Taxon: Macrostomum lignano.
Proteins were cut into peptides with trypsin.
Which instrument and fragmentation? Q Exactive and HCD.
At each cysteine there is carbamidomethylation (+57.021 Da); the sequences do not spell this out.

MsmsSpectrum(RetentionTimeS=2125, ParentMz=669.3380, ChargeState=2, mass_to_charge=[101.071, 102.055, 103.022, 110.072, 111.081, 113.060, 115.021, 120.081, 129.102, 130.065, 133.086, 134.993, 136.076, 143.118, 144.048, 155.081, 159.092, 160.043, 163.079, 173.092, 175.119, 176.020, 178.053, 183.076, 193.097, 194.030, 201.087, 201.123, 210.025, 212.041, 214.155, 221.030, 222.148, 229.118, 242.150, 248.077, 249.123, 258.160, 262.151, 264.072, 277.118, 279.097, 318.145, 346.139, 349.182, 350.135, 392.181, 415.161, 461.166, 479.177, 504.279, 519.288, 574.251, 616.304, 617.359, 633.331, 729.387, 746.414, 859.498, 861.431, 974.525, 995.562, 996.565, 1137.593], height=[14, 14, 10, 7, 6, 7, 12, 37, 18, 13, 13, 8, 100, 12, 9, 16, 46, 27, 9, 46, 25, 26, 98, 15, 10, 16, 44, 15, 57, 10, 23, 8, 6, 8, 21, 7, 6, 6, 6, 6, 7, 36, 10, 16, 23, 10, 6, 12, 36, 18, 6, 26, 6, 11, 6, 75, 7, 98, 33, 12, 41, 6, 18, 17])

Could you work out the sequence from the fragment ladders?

Precursor m/z = 669.3380, charge = 2+, neutral mass = 1336.661 Da.

In the y series, reading runs from the C-terminus and begins at water plus a proton (19.018):
y1 175.119: +156.101 = R
y2 262.151: +87.032 = S
y3 349.182: +87.031 = S
y5 519.288: +170.106 = a gap that could be A + V, or G + L/I
y6 633.331: +114.043 = N
y7 746.414: +113.083 = L/I
y8 859.498: +113.084 = L/I
y9 974.525: +115.027 = D
y10 1137.593: +163.068 = Y
Spacing between the final y ion and MH+: 200.08 = a gap that could be A + E

b ladder (N-terminus first), start = proton (1.007):
b2 201.087: +200.080 = a gap that could be A + E
b4 479.177: +278.090 = a gap that could be D + Y, or F + M, or M + M(+15.99)

Together the steps give [200.080 Da]YDLLN[170.106 Da]SSR, with each open stretch written as its mass. L stands for leucine or isoleucine, which have the same mass.

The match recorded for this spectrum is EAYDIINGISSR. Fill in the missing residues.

EA weighs 200.080, for the gap of 200.080.
GI weighs 170.106, for the gap of 170.106.
Total: 1336.662 Da calculated, 1336.661 Da from the precursor.

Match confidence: confident
Assigned peaks:
ion	m/z
y1	175.12
y2	262.15
y3	349.18
y5	519.29
y6	633.33
y7	746.41
y8	859.50
y9	974.53
y10	1137.59
b2	201.09
b4	479.18
y6-NH3	616.30
y7-NH3	729.39
b2-H2O	183.08
b3-H2O	346.14
b4-H2O	461.17
b5-H2O	574.25
a1	102.06
a2	173.09
int. IS	201.12
int. DI	229.12
int. YD	279.10
int. AYD	350.14
int. YDI	392.18
Y immonium	136.08